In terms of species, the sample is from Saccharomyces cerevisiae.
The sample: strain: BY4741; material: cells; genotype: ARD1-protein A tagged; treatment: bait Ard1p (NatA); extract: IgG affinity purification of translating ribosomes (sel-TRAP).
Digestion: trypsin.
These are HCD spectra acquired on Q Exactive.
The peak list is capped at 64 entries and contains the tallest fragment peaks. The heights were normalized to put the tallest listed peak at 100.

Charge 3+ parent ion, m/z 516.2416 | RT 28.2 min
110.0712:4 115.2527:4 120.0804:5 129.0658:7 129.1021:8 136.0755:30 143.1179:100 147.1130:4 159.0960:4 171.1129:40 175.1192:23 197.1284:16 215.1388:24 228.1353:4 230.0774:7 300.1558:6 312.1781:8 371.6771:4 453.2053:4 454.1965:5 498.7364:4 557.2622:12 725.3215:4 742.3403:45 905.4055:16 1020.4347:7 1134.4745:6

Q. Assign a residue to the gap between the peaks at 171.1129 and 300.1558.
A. Peak-to-peak difference 129.0429; matches glutamate (E), residue mass 129.0426.

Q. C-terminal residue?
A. Arginine, R.

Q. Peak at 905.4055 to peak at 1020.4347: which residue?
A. The interval measures 115.0292 and matches aspartate (D), residue mass 115.0269.

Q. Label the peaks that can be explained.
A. {"y_1 +R": 175.1192, "y_2 +H": 312.1781, "y_4 +NM": 557.2622, "y_6 +GQ": 742.3403, "y_6 2+": 371.6771, "y_7 +Y": 905.4055, "y_7 2+": 453.2053, "y_8 +D": 1020.4347, "y_9 +N": 1134.4745, "b_2 +GL": 171.1129, "b_3 +E": 300.1558, "y_6-NH3": 725.3215, "a_2": 143.1179, "IN internal": 228.1353, "ND internal": 230.0774, "imm. H": 110.0712, "imm. Y": 136.0755}

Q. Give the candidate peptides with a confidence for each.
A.
1) GLEINDYGQNMHR, very strong